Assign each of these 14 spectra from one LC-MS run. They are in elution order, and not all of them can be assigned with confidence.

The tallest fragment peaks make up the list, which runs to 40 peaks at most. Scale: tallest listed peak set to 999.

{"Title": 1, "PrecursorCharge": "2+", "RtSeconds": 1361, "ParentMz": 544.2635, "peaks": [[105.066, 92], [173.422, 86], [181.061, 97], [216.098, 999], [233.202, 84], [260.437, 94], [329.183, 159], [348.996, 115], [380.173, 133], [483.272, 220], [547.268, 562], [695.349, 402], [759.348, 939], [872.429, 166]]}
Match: SQLPDPAGM(ox)R - 90%
Elemental formula: C44H74N14O16S
Calculated mass: 1086.5128 Da
Intensity explained: 86%
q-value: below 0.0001
Protein match: Mycothiol S-conjugate amidase (mca4, A0A0D8FSH4)
Location: 200-209
Species: Ferrimicrobium acidiphilum
Identified fragments:
b2	216.098
b3	329.183
y7(2+)	380.173
y5-64	483.272
y5	547.268
y7-64	695.349
y7	759.348
y8	872.429

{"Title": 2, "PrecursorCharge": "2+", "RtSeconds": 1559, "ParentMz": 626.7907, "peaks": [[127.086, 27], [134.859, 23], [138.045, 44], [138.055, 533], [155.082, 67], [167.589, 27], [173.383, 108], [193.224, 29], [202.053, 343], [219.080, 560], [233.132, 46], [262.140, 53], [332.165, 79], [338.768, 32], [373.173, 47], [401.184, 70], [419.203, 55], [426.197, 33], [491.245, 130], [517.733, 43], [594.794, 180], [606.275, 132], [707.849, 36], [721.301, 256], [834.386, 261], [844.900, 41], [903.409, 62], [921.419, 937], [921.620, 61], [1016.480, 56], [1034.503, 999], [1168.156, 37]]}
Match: AM(ox)ISLDDTQDK - 99%
Elemental formula: C50H85N13O22S
Calculated mass: 1251.5653 Da
Intensity explained: 71%
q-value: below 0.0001
Protein match: Enolase (eno, A0A0D8FVC8)
Location: 96-106
Species: Ferrimicrobium acidiphilum
Identified fragments:
b2-64	155.082
b2	219.080
y2	262.140
b3	332.165
y3-17	373.173
b4-18	401.184
y4	491.245
precursor-64(2+)	594.794
y5	606.275
y6	721.301
y7	834.386
y8-18	903.409
y8	921.419
y9	1034.503

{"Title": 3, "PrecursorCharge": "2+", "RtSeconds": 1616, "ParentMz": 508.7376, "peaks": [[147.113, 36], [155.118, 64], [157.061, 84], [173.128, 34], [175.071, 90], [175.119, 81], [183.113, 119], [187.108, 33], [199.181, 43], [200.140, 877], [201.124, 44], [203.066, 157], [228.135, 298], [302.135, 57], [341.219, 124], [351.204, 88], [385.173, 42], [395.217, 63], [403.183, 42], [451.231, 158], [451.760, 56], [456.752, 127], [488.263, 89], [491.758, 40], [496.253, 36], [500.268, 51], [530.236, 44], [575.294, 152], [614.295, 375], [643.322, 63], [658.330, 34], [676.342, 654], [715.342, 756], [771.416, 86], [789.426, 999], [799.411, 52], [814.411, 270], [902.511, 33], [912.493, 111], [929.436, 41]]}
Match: SDVTYFER - 99%
Elemental formula: C45H65N11O16
Calculated mass: 1015.4611 Da
Intensity explained: 31%
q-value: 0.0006
Protein match: Galactose-1-phosphate uridylyltransferase (FEAC_00740, A0A0D8FYY5)
Location: 310-317
Species: Ferrimicrobium acidiphilum
Identified fragments:
a2	175.071
y1	175.119
b2	203.066
b3	302.135
b4-18	385.173
b4	403.183
y3	451.231
y4	614.295
y5	715.342
y6	814.411
y7	929.436
Apparently also in the isolation window: NLLTSHGFK [z=2] - y1 147.113, b2 228.135, b3 341.219, y3 351.204, y4 488.263, y5 575.294, y6 676.342, y7 789.426, y8 902.511

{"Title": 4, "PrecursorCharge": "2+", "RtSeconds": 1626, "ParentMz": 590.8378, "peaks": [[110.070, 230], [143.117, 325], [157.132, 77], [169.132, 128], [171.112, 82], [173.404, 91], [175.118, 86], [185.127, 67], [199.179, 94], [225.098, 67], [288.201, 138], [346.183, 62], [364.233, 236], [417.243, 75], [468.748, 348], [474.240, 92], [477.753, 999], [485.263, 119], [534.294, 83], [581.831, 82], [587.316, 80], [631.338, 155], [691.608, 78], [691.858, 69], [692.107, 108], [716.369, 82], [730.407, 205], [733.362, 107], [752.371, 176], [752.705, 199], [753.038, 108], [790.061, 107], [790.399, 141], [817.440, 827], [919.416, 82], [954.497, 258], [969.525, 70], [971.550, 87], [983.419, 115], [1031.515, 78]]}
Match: LLHSVVDELR - 99%
Elemental formula: C52H89N15O16
Calculated mass: 1179.6612 Da
Intensity explained: 59%
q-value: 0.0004
Protein match: Ribosomal silencing factor RsfS (rsfS, A0A0D8FYF7)
Location: 76-85
Species: Ferrimicrobium acidiphilum
Identified fragments:
H immonium	110.070
y1	175.118
a2	199.179
HS internal	225.098
y2	288.201
b3	364.233
y3	417.243
y8-18(2+)	468.748
y8(2+)	477.753
y9(2+)	534.294
precursor-18(2+)	581.831
y5	631.338
y6	730.407
y7	817.440
y8	954.497

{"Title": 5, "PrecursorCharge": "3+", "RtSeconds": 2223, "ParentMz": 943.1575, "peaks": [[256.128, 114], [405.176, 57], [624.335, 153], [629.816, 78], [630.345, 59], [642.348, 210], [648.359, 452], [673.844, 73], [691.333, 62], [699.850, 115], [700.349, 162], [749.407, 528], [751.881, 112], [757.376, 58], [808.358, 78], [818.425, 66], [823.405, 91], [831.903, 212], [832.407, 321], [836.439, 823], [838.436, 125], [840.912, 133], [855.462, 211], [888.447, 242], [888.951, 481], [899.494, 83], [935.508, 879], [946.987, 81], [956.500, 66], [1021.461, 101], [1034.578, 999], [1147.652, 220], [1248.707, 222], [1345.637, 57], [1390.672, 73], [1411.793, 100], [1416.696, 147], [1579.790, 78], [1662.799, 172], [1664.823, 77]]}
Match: ATTPTGINVTSNTSAYTIVVSTPTTTTK - 90%
Elemental formula: C121H203N31O46
Calculated mass: 2826.4498 Da
Intensity explained: 65%
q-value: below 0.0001
Protein match: DUF7507 domain-containing protein (FEAC_09300, A0A0D8FVB6)
Location: 400-427
Species: Ferrimicrobium acidiphilum
Identified fragments:
b3-18	256.128
b7-18	624.335
y6-18	630.345
b7	642.348
y6	648.359
y7	749.407
y8-18	818.425
y8	836.439
b9-17	838.436
b9	855.462
y9	935.508
b10	956.500
y10	1034.578
y11	1147.652
y12	1248.707
b15	1416.696
b17-18	1662.799

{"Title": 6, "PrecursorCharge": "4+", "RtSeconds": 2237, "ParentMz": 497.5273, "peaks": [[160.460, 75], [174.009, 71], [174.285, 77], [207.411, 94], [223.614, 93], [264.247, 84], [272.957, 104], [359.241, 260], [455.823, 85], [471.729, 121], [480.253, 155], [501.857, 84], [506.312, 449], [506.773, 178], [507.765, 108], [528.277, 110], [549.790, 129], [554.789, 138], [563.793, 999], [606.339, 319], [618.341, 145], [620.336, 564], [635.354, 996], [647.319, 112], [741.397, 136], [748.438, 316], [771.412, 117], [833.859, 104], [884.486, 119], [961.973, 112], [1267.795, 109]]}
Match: LATGHPGHLQNLIEFALR - 90%
Elemental formula: C90H143N27O24
Calculated mass: 1986.0799 Da
Intensity explained: 66%
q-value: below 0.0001
Protein match: Amidohydrolase (FEAC_09210, A0A0D8FWB9)
Location: 248-265
Species: Ferrimicrobium acidiphilum
Identified fragments:
y3	359.241
b5	480.253
y4	506.312
b10(2+)	506.773
b11-18(2+)	554.789
b11(2+)	563.793
b12(2+)	620.336
y5	635.354
b14(2+)	741.397
y6	748.438
b9	884.486

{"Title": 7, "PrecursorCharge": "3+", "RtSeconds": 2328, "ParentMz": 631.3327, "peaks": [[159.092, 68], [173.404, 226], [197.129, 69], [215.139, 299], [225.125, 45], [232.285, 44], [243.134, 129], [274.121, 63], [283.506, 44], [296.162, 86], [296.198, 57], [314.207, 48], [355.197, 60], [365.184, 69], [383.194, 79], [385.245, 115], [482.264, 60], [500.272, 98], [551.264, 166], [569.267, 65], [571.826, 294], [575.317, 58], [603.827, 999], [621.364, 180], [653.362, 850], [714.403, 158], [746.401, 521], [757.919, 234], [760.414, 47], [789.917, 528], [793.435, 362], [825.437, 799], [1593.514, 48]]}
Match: ELASWVGSVFRPIQM(ox)R - 90%
Elemental formula: C85H134N24O23S
Calculated mass: 1890.9774 Da
Intensity explained: 83%
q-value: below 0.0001
Protein match: SEC-C motif protein (FEAC_18260, A0A0D8FU32)
Location: 617-632
Species: Ferrimicrobium acidiphilum
Identified fragments:
W immonium	159.092
a2	215.139
b2-18	225.125
b2	243.134
SW internal	274.121
b3-18	296.162
b4-18	383.194
y7(2+)	482.264
y10-64(2+)	571.826
y9(2+)	575.317
y10(2+)	603.827
y11-64(2+)	621.364
y11(2+)	653.362
y12-64(2+)	714.403
y12(2+)	746.401
y13-64(2+)	757.919
y13(2+)	789.917
y14-64(2+)	793.435
y14(2+)	825.437

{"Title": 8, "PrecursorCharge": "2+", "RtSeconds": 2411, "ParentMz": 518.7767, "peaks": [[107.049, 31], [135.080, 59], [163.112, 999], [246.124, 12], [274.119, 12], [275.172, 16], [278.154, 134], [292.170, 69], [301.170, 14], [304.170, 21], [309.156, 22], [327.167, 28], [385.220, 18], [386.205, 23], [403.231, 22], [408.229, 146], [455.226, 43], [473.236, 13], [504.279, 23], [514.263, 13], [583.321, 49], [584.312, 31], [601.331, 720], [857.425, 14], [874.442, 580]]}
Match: IGELGSWFK - 60%
Identified fragments: -

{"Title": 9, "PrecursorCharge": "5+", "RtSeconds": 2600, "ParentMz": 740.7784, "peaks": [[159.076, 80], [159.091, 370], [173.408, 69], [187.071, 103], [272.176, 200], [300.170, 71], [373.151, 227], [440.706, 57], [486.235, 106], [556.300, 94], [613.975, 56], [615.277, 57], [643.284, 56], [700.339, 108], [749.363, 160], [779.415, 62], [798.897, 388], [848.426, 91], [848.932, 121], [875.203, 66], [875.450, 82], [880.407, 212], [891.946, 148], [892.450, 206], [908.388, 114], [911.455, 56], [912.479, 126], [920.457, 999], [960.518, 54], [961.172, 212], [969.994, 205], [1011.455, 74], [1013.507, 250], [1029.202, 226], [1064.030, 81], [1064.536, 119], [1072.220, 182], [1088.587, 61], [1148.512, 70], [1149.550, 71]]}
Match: GEWIEGFFARPLGLTSVGSVVVIHHMPGYDEATK - 99%
Elemental formula: C170H255N43O48S
Calculated mass: 3698.8555 Da
Intensity explained: 85%
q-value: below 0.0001
Protein match: Carboxymethylenebutenolidase (clcD2, A0A0D8FRK6)
Location: 18-51
Species: Ferrimicrobium acidiphilum
Identified fragments:
a2	159.076
W immonium	159.091
b2	187.071
WI-28 internal	272.176
WI internal	300.170
b3	373.151
y8(2+)	440.706
b4	486.235
y17(3+)	613.975
b5	615.277
y11(2+)	643.284
y13(2+)	749.363
y14(2+)	798.897
y15(2+)	848.426
y15(2+) iso1	848.932
y8	880.407
y16(2+)	891.946
y16(2+) iso1	892.450
y17-18(2+)	911.455
y17(2+)	920.457
y27(3+)	961.172
y18(2+)	969.994
y9	1011.455
y19(2+)	1013.507
y29(3+)	1029.202
y20(2+)	1064.030
y20(2+) iso1	1064.536
y30(3+)	1072.220
y10	1148.512

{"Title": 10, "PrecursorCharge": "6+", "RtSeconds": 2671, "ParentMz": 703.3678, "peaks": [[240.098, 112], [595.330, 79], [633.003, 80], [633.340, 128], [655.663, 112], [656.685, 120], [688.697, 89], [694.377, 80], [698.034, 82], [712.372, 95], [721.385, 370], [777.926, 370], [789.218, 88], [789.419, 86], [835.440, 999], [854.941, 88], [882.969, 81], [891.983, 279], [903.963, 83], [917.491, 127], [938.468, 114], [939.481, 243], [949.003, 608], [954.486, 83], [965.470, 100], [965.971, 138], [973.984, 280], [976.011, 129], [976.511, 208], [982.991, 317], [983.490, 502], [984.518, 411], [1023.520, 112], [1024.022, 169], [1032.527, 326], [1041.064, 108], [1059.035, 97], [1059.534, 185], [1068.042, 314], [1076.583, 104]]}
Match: EQNSFLHGITFAGHPVSAAVALANLDIFERDQLLEHVR - 60%
Identified fragments:
b2-18	240.098
y15(3+)	633.003
y15(3+) iso1	633.340
b19(3+)	655.663
y16(3+)	656.685
y17(3+)	694.377
b21(3+)	712.372
y11(2+)	721.385
y12(2+)	777.926
y13(2+)	835.440
y14-18(2+)	882.969
y14(2+)	891.983
b18-18(2+)	938.468
y15(2+)	949.003
b19-18(2+)	973.984
y16-17(2+)	976.011
y16-17(2+) iso1	976.511
b19(2+)	982.991
b19(2+) iso1	983.490
y16(2+)	984.518
b20-18(2+)	1023.520
b20-18(2+) iso1	1024.022
b20(2+)	1032.527
y17(2+)	1041.064
b21-18(2+)	1059.035
b21-17(2+)	1059.534
b21(2+)	1068.042
y18(2+)	1076.583

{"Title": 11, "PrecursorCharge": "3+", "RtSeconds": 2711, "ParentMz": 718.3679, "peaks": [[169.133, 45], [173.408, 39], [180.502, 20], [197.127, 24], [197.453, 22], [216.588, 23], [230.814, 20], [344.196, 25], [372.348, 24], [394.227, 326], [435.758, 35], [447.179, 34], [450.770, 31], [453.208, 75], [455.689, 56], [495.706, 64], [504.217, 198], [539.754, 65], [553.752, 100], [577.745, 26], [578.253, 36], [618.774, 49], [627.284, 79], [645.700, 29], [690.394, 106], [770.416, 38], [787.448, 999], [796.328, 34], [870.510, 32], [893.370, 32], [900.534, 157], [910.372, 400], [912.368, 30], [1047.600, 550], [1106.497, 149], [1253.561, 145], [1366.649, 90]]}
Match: SEHVPMDNPVFIPPFLGTR - 90%
Elemental formula: C99H149N25O27S
Calculated mass: 2152.0775 Da
Intensity explained: 90%
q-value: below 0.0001
Protein match: Methionine synthase (metH, A0A0D8FYZ1)
Location: 884-902
Species: Ferrimicrobium acidiphilum
Identified fragments:
VP-28 internal	169.133
VP internal	197.127
PVF internal	344.196
y7(2+)	394.227
b8-17(2+)	447.179
y8(2+)	450.770
b4	453.208
b8(2+)	455.689
b9-17(2+)	495.706
b9(2+)	504.217
b10(2+)	553.752
b11-17(2+)	618.774
b11(2+)	627.284
y6	690.394
y7-17	770.416
y7	787.448
b7	796.328
y8	900.534
b8	910.372
y9	1047.600
b10	1106.497
b11	1253.561
b12	1366.649

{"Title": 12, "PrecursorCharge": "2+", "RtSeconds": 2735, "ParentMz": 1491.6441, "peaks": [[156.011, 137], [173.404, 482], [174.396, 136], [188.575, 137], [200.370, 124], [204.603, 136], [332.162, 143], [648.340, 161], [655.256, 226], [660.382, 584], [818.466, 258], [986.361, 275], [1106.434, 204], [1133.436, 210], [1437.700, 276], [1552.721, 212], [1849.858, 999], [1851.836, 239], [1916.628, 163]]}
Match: SPFYC(cam)SDEFPEADFDDLESAPFAVAR - 90%
Elemental formula: C134H184N30O46S
Calculated mass: 2981.2702 Da
Intensity explained: 62%
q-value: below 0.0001
Protein match: DinB superfamily protein (FEAC_18290, A0A0D8FW37)
Location: 85-110
Species: Ferrimicrobium acidiphilum
Identified fragments:
b3	332.162
b5	655.256
y6	660.382
y8	818.466
b8	986.361
b9	1133.436
y13	1437.700
y14	1552.721
y17	1849.858

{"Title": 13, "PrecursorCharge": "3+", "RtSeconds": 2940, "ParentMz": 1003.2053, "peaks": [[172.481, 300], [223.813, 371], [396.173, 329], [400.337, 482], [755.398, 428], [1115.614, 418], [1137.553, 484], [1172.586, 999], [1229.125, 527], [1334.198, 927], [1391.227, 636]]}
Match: LLNPLLAEGQVHGGISQGIAQALFEEFR - 60%
Identified fragments:
y22(2+)	1172.586
y23(2+)	1229.125
y25(2+)	1334.198
y26(2+)	1391.227

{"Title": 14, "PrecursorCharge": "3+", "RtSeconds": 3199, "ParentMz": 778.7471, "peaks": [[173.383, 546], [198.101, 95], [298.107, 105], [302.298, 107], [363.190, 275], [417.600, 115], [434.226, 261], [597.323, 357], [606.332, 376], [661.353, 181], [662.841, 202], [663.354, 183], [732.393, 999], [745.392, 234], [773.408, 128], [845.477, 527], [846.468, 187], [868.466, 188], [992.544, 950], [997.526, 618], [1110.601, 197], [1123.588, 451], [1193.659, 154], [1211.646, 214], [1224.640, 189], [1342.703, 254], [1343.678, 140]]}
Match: KSIDVDPLELTMFLAQVATDK - 99%
Elemental formula: C104H172N24O34S
Calculated mass: 2333.2188 Da
Intensity explained: 78%
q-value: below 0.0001
Protein match: Ribosomal silencing factor RsfS (rsfS, A0A0D8FYF7)
Location: 26-46
Species: Ferrimicrobium acidiphilum
Identified fragments:
y3	363.190
y4	434.226
b11-18(2+)	597.323
b11(2+)	606.332
y6	661.353
b12-18(2+)	662.841
y7	732.393
b13(2+)	745.392
y8	845.477
y9	992.544
b9	997.526
b10	1110.601
y10	1123.588
b11-18	1193.659
b11	1211.646
y11	1224.640
b12	1342.703

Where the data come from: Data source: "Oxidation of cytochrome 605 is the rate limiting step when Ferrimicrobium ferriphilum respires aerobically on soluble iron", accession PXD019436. The analysed material came from Ferrimicrobium acidiphilum DSM 19497. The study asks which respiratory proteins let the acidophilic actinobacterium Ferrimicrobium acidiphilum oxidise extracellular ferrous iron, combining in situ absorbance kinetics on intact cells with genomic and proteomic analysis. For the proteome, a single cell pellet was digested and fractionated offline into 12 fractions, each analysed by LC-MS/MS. Cleaved with trypsin. Data were collected with HCD fragmentation on Orbitrap Fusion.